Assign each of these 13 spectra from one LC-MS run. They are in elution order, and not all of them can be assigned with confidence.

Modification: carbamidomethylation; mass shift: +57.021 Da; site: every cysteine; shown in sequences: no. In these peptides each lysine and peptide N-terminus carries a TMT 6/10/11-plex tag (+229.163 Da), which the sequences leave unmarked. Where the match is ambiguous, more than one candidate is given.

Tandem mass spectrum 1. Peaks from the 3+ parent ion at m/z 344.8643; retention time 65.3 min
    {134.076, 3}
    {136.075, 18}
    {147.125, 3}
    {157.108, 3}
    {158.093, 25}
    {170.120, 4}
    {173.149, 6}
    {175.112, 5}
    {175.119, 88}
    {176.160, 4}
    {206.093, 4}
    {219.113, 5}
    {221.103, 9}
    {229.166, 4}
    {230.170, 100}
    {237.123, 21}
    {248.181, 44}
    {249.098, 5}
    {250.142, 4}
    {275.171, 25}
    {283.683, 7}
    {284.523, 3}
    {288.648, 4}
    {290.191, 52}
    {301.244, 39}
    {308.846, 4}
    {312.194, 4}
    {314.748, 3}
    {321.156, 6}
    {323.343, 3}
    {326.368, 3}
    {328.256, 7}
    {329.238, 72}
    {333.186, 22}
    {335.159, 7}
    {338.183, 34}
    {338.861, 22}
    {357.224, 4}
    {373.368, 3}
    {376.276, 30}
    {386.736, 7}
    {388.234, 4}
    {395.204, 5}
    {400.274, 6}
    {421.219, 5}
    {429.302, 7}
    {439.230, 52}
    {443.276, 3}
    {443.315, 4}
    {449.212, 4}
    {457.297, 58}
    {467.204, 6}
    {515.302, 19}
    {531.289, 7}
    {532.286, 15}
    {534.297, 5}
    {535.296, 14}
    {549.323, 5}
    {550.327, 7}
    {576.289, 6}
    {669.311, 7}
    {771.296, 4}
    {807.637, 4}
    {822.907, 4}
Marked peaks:
* 175.119 = y1
* 338.183 = y2
* 439.230 = y3
* 576.289 = y4
* 288.648 = y4^2+
* 329.238 = b1
* 400.274 = b2
* 457.297 = b3
* 157.108 = y1-18
* 158.093 = y1-17
* 321.156 = y2-17
* 421.219 = y3-18
* 301.244 = a1
* 429.302 = a3
* 338.861 = p-18^3+
* 136.075 = Imm-Y
* 230.170 = whole tag
Shortlist:
  VAGHTYR [unlikely, 30%]
  VAGTHYR [unlikely, 15%]
The peaks leave doubt about the order of one residue pair.

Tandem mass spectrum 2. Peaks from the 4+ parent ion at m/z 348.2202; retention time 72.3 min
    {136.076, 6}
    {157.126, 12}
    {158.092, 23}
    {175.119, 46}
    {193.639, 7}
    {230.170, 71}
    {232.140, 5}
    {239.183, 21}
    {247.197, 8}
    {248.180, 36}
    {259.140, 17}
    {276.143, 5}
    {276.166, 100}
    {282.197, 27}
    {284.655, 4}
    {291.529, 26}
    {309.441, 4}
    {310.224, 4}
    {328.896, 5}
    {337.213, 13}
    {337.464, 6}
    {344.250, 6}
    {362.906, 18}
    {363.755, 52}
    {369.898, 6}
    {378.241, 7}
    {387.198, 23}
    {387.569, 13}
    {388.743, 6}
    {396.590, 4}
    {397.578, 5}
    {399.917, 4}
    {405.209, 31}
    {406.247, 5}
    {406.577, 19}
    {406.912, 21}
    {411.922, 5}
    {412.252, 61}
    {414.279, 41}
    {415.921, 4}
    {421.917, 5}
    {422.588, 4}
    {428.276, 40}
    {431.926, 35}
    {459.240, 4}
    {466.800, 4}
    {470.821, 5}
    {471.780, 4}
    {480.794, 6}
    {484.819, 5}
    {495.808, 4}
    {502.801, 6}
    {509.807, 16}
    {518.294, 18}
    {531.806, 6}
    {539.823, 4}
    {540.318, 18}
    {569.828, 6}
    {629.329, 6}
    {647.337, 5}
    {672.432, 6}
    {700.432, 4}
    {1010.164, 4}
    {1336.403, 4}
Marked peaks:
* 175.119 = y1
* 276.166 = y2
* 405.209 = y3
* 518.294 = y4
* 647.337 = y5
* 502.801 = y6^2+
* 193.639 = b1^2+
* 291.529 = b3^3+
* 158.092 = y1-17
* 259.140 = y2-17
* 387.198 = y3-18
* 629.329 = y5-18
* 363.755 = b2-17^2+
* 428.276 = b3-17^2+
* 484.819 = b4-17^2+
* 230.170 = whole tag
Shortlist:
  RKELETR [confident, 99%]
Monoisotopic mass: 1388.8505 Da

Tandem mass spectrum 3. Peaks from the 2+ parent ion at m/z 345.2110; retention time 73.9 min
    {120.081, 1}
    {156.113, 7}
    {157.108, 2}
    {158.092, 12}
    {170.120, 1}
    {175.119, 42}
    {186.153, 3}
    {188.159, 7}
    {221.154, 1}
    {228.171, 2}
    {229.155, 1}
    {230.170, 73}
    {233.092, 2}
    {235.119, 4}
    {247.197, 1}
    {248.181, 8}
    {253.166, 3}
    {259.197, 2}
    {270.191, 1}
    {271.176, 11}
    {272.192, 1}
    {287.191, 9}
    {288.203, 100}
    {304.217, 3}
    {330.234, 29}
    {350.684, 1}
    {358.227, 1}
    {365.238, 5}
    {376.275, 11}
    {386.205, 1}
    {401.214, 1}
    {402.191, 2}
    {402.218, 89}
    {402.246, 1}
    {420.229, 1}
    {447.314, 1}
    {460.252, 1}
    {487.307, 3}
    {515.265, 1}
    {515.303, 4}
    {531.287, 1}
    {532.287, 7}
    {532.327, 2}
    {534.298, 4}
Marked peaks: none
Shortlist: not identified

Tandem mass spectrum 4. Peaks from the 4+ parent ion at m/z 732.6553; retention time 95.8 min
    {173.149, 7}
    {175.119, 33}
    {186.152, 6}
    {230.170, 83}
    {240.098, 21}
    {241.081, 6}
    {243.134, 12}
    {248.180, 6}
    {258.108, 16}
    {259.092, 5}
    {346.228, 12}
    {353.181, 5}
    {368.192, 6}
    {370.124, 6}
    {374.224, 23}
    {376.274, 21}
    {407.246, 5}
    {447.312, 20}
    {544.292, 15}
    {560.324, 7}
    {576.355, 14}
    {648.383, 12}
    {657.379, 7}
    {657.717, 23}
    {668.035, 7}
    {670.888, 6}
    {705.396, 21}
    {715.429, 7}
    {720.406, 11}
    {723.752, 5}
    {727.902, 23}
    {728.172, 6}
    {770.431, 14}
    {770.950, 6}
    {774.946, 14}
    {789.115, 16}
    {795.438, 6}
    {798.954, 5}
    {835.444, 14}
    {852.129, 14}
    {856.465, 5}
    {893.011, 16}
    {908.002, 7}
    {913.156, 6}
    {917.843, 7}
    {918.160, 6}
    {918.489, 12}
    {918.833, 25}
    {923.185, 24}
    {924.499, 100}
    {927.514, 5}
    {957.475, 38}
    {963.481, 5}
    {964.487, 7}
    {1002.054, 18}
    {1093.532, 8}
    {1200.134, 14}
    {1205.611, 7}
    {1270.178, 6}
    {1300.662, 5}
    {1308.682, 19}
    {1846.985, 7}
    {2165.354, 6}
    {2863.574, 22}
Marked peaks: none
Shortlist: no confident match

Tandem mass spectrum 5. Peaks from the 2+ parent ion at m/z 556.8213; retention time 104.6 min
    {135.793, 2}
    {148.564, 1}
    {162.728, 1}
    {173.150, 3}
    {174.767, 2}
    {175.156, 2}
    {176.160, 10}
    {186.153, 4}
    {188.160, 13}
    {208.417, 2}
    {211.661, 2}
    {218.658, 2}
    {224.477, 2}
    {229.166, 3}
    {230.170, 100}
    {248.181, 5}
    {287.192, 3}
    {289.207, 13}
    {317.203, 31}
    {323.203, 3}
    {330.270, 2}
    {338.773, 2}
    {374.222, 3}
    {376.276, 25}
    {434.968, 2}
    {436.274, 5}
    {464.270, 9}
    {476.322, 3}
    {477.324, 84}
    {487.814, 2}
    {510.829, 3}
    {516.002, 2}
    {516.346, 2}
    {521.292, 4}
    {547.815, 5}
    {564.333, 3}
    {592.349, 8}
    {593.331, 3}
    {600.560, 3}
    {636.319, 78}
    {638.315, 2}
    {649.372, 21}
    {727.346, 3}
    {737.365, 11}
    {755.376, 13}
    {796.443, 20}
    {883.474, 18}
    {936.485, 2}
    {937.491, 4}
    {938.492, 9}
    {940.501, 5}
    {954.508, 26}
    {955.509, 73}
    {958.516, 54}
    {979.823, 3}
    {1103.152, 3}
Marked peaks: none
Shortlist: unassigned

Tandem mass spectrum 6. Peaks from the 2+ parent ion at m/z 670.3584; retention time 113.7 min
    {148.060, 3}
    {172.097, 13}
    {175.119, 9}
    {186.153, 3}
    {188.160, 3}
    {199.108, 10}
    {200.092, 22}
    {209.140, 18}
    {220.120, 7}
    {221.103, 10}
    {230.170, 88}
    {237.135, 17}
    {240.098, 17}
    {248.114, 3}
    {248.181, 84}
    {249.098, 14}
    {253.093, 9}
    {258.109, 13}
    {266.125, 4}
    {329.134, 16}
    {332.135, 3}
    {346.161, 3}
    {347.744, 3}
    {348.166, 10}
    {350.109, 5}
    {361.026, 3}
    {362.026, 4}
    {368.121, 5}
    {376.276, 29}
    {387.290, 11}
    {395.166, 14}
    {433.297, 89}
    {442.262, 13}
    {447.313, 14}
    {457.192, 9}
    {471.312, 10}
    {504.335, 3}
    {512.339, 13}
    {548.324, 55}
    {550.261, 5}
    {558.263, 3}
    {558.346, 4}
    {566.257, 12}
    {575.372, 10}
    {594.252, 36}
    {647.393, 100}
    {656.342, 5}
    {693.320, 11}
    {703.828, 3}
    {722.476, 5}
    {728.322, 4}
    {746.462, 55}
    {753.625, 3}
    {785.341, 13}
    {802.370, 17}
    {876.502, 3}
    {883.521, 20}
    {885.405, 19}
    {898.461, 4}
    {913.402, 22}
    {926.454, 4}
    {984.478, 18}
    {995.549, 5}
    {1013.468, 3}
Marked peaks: none
Shortlist: unknown

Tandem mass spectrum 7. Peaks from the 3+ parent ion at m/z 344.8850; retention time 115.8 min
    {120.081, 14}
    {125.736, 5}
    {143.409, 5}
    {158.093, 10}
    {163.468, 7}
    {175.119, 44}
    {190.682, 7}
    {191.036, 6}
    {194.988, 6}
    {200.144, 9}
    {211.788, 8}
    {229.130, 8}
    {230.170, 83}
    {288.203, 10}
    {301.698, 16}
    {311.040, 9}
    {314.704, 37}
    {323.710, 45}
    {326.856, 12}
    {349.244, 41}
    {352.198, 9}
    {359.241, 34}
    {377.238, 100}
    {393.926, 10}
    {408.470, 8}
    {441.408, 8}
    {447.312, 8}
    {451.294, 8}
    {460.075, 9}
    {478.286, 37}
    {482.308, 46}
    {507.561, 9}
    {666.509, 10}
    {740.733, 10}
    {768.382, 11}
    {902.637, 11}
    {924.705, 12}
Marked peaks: none
Shortlist: unidentified

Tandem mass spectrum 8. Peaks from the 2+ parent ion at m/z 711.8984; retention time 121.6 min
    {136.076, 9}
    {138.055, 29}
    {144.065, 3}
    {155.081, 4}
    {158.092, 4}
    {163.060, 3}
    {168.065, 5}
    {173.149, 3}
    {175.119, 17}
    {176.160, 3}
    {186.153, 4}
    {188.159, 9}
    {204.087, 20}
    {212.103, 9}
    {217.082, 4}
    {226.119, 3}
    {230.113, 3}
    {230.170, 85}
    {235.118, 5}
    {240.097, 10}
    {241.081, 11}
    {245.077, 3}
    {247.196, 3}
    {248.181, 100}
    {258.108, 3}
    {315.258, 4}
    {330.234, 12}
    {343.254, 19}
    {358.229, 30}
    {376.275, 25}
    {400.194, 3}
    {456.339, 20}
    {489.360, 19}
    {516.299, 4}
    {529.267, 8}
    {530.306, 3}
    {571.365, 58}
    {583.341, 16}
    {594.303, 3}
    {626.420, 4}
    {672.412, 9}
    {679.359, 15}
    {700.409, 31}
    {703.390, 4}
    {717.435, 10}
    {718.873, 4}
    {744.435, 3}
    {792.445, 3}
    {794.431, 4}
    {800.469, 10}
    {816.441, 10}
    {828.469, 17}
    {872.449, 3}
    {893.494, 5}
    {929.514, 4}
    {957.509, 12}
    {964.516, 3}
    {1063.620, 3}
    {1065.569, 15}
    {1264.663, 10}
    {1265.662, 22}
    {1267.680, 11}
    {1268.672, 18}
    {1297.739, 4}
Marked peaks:
* 175.119 = y1
* 530.306 = y5
* 744.435 = y7
* 964.516 = y9
* 1065.569 = y10
* 358.229 = b1
* 516.299 = b3
* 679.359 = b4
* 792.445 = b5
* 893.494 = b6
* 158.092 = y1-17
* 400.194 = y4-17
* 330.234 = a1
* 703.390 = p-17^2+
* 136.076 = Imm-Y
* 230.170 = whole tag
Shortlist:
  QTGYLTIGGQR [probable, 90%]
Monoisotopic mass: 1421.7830 Da

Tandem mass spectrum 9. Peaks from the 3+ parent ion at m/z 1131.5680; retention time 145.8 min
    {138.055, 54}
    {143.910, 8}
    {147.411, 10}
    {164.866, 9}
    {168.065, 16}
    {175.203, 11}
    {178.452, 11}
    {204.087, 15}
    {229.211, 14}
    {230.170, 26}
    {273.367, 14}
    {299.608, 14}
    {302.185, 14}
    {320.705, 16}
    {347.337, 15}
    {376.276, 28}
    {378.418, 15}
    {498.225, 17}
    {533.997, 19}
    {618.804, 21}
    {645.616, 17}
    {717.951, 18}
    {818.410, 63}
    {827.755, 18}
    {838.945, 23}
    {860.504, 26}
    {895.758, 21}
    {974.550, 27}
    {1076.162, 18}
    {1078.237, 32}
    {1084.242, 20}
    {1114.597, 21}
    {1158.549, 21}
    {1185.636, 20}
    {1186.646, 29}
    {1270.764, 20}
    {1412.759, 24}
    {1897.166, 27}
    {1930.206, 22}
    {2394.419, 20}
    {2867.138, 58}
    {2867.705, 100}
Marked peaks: none
Shortlist: unknown

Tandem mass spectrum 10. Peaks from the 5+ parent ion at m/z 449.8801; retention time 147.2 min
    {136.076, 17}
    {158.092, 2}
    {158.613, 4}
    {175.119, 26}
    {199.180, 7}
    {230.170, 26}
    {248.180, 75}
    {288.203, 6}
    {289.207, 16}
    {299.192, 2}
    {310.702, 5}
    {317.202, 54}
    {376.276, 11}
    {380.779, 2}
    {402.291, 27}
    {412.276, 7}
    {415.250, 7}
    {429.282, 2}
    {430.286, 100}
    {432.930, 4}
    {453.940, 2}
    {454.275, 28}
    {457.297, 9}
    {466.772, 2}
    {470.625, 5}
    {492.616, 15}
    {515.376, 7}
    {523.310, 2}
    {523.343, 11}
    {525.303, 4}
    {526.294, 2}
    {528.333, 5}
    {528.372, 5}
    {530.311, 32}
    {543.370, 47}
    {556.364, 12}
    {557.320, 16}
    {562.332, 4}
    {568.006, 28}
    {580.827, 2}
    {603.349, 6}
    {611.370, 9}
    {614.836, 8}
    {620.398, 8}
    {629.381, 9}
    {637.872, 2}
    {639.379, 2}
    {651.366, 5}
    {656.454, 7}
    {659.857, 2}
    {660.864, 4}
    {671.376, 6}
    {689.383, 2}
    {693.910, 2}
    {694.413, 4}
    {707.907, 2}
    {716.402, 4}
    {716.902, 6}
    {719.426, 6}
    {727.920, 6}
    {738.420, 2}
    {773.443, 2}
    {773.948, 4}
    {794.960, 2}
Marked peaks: none
Shortlist: no confident match

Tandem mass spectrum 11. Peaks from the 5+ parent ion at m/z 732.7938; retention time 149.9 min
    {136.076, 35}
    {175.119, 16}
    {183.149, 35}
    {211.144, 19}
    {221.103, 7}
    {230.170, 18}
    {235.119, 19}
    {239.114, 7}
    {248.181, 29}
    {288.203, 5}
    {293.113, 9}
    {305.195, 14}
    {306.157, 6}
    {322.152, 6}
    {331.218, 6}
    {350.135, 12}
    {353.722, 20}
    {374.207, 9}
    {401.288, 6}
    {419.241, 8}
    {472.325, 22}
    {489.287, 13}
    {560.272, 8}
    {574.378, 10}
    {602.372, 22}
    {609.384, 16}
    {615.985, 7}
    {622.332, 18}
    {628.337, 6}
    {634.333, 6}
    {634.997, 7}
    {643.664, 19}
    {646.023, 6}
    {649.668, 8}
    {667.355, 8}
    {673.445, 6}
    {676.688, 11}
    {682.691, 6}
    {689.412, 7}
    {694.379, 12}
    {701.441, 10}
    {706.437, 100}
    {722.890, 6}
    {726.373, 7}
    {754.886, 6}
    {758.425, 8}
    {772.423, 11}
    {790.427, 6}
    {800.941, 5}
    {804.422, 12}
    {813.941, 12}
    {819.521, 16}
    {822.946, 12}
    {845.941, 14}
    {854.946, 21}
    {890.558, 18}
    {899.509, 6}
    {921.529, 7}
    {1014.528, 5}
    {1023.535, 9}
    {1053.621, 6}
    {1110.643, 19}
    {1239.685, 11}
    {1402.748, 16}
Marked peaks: none
Shortlist: no reliable match

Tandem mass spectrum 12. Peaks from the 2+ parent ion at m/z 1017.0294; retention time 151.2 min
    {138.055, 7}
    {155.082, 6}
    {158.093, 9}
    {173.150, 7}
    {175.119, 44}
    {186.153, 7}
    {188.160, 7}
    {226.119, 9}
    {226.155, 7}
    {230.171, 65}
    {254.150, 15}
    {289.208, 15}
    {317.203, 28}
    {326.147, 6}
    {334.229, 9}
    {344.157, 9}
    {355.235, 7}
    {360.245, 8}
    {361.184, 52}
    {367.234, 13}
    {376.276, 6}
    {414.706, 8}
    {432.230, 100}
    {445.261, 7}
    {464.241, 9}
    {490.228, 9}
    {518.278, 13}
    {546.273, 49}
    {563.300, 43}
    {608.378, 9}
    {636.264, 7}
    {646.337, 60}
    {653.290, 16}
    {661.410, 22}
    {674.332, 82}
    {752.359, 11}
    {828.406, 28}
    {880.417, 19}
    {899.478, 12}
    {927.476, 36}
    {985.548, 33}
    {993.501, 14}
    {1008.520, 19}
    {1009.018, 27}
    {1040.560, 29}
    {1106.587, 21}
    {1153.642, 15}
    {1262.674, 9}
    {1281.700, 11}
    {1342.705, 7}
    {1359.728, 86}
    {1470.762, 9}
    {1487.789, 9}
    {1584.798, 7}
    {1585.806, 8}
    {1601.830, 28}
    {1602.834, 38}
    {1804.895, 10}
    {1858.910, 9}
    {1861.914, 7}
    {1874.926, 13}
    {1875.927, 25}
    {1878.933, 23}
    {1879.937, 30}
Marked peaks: none
Shortlist: no confident match

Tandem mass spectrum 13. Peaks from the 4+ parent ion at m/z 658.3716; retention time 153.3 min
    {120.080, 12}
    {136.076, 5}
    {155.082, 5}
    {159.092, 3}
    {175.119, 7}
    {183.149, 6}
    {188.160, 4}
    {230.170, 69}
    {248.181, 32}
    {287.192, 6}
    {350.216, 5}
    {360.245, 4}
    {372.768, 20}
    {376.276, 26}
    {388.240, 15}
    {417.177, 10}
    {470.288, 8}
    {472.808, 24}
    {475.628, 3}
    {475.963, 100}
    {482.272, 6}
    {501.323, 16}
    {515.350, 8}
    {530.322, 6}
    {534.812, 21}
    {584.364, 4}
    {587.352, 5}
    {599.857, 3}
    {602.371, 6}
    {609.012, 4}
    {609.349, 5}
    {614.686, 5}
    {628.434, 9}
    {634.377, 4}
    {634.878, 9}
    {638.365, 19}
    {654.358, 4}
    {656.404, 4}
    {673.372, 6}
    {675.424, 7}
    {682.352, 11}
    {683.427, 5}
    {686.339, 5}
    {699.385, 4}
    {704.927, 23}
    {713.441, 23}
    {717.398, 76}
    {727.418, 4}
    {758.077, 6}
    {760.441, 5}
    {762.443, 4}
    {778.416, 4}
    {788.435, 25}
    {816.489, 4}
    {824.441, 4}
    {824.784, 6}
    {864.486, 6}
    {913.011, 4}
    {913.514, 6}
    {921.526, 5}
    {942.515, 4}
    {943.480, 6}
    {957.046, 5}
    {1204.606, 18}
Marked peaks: none
Shortlist: unknown

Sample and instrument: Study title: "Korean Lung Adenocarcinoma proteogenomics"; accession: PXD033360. Source organism: Homo sapiens. Sample details: material: lung tissue; clinical group: never-smoker lung adenocarcinoma without EGFR or ALK alteration; extract: tryptic peptides, high-pH reversed-phase fraction, global proteome; fraction: 22. Peptides were produced with trypsin as the protease. The spectra come from Q Exactive, and fragmentation was by HCD.